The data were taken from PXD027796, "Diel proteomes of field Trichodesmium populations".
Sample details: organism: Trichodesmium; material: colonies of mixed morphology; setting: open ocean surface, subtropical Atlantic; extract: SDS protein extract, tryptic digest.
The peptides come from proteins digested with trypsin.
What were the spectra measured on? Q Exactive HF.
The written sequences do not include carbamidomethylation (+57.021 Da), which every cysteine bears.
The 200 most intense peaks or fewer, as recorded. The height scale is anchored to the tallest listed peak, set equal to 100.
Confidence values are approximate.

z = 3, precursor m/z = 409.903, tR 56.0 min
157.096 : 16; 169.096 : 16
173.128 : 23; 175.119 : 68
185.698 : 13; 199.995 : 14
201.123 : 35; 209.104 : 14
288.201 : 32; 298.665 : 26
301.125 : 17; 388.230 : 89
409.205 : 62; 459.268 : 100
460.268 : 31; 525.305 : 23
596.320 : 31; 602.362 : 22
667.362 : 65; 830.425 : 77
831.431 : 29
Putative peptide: GVLKYAHAGGVR
Probability correct: 0.99
Elemental formula: C55H90N18O14 | Calculated monoisotopic mass: 1226.6884 Da | Cleavages seen: 7 of 11 | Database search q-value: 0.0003 | Residues the ladder does not order: G1-V2, L3-K4, G9-V11
Peak annotations:
157.096 → b2
175.119 → y1
209.104 → AH internal
298.665 → y6 2+
388.230 → y4
459.268 → y5
460.268 → y5 iso1
596.320 → y6
667.362 → y7
830.425 → y8
831.431 → y8 iso1